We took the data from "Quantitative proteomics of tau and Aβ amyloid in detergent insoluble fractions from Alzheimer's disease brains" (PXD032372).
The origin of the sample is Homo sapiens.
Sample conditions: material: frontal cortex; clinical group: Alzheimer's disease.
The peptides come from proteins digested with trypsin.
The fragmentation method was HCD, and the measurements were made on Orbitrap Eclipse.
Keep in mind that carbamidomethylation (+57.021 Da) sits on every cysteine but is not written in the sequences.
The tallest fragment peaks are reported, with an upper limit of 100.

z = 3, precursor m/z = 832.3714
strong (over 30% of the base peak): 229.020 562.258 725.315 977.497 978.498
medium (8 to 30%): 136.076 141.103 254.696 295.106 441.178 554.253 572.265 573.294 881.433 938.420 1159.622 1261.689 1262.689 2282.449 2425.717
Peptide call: LDMVPHLETDMM[+15.9949]QGGVYGSGGER - 25% or LDMVPHLETDM[+15.9949]MQGGVYGSGGER - 20% or LDM[+15.9949]VPHLETDMMQGGVYGSGGER - 15%
Too few site-determining ions to place the modification firmly.
Annotated peaks (best match): 136.076 is imm(Y), 562.258 is y6, 725.315 is y7, 938.420 is y10